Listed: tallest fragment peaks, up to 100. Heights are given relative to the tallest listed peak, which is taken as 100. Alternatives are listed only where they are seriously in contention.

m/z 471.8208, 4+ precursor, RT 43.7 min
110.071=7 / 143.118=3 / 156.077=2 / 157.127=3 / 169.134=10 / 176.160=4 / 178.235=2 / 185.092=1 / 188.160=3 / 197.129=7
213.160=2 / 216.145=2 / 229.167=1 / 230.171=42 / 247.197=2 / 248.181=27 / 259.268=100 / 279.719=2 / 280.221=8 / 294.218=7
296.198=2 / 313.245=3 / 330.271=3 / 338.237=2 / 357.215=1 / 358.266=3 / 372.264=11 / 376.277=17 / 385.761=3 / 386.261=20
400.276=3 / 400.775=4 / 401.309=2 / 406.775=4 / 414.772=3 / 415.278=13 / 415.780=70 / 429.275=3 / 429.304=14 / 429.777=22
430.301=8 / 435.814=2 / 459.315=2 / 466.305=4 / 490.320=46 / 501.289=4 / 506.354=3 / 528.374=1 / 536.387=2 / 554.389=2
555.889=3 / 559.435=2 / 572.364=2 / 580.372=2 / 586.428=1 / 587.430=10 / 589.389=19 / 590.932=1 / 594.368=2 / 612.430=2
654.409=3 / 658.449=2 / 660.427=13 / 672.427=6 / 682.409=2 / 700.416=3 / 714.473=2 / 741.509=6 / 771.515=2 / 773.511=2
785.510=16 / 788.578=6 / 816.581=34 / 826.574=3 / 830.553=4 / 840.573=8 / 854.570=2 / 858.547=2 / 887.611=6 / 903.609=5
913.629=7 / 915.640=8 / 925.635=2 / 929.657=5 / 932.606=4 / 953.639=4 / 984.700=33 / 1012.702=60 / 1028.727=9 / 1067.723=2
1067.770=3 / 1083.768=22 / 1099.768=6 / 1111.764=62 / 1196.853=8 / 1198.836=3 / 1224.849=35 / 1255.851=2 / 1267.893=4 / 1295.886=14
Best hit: TK[TMT6plex]K[TMT6plex]PVVLAVNK[TMT6plex]
Certainty: very strong, 99%
Molecular formula: C79[13C]12H161N18[15N]3O20
Monoisotopic mass: 1883.2540 Da
Cleavages seen: 9 of 10
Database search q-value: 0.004
From protein: GTPase Der (der, P50743)
Location: 110-120
Taxon: Bacillus subtilis
Neutral mass: 1883.254 Da
Peak identities: 376.277 y1; 490.320 y2; 589.389 y3; 660.427 y4; 773.511 y5; 459.315 b2; 816.581 b3; 913.629 b4; 1012.702 b5; 338.237 b5^3+; 1111.764 b6; 1224.849 b7; 1295.886 b8; 358.266 y1-H2O; 572.364 y3-NH3; 400.276 b3-NH3^2+; 788.578 a3; 984.700 a5; 1083.768 a6; 1196.853 a7; 1267.893 a8; 296.198 internal PVV; 554.389 internal K[TMT6plex]PV; 230.171 tag ion

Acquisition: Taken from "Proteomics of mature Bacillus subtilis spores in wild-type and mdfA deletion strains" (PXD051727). The origin of the sample is Bacillus subtilis PY79. Recorded for this sample: strain: PY79; material: mature spores; extract: high pH reversed-phase peptide fraction; fraction: 8. Proteins were proteolysed with trypsin. The data come from Orbitrap Fusion.